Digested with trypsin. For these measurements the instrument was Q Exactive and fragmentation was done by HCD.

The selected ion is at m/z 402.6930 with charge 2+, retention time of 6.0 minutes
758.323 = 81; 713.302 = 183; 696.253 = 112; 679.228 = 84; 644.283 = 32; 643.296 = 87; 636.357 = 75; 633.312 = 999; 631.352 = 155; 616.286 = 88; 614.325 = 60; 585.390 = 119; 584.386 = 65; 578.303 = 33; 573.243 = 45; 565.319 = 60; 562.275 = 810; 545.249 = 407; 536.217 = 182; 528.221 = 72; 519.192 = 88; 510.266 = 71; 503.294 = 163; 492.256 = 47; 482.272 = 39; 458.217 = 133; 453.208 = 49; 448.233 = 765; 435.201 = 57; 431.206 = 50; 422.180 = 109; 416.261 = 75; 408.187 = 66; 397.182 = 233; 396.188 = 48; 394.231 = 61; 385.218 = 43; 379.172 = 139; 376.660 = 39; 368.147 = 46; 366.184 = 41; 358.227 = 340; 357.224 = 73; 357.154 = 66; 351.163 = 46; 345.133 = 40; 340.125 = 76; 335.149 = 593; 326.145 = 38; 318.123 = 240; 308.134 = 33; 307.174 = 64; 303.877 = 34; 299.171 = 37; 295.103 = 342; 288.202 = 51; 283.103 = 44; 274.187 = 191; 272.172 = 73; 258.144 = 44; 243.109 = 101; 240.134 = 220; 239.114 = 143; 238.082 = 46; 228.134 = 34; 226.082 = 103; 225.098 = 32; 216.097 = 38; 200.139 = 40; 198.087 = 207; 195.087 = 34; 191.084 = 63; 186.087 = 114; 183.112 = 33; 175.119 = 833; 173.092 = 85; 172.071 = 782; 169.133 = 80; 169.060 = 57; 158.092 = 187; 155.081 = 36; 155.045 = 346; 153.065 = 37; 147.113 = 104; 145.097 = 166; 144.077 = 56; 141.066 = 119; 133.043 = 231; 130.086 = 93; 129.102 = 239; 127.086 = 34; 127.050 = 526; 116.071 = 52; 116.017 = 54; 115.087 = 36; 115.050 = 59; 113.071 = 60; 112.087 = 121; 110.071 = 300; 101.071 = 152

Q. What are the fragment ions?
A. 112.09 is Imm-R-NH3, 133.04 is Imm-C(cam), 144.08 is a2, 155.05 is b2-NH3, 158.09 is y1-NH3, 172.07 is b2, 175.12 is y1, 186.09 is NA internal, 200.14 is NL-CO internal, 225.10 is b3-H2O, 226.08 is b3-NH3, 228.13 is NL internal, 243.11 is b3, 299.17 is ANL internal, 318.12 is y2-NH3, 335.15 is y2, 340.13 is b4-NH3, 357.15 is b4, 431.21 is y3-NH3, 448.23 is y3, 453.21 is b5-NH3, 545.25 is y4-NH3, 562.28 is y4, 616.29 is y5-NH3, 633.31 is y5

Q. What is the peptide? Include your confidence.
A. GNANLC[Carbamidomethyl]R (prob. 0.99)

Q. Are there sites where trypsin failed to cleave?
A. None were missed.

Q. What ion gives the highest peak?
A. The annotation at m/z 633.312 is y5, which stands for the last 5 residues (ANLCR), charge 1+.

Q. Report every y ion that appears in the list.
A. y1, y2, y3, y4 and y5.

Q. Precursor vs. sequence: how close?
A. Theoretical m/z = 402.6927, thus error = +0.8 ppm.